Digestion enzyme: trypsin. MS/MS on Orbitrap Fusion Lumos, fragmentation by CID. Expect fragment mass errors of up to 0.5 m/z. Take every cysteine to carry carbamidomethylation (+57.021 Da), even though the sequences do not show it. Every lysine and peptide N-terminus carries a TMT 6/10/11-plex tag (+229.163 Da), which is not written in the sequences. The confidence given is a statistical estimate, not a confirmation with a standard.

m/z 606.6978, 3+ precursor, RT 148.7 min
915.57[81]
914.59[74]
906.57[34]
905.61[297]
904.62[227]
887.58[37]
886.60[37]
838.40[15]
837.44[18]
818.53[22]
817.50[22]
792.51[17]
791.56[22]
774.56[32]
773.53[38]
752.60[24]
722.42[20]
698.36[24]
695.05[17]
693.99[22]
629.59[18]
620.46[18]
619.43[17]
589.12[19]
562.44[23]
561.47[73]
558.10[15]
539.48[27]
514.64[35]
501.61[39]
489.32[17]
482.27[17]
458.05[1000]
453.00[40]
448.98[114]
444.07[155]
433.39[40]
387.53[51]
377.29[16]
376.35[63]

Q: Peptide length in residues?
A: Residues: 13.

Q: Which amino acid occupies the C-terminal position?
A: Lysine, written K.

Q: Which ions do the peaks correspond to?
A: 376.35 = y1 +K; 433.39 = y2 +G; 817.50 = y6; 914.59 = y7 +P; 458.05 = y7(2+); 791.56 = b5; 904.62 = b6 +L; 453.00 = b6(2+); 501.61 = b7(2+) +P; 448.98 = y7-H2O(2+); 773.53 = b5-H2O; 886.60 = b6-H2O; 444.07 = b6-H2O(2+); 377.29 = y1 13C

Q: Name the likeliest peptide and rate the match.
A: YIVVSLPPTGEGK
Estimated probability: 99%
Next best: none close

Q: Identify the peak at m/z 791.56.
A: That peak, m/z 791.56, is b5: the first 5 residues (YIVVS), charge 1+.

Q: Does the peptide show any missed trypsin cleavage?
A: No missed sites.

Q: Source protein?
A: Transcription initiation factor TFIID subunit 6 (TAF6, P49848), residues 606 to 618.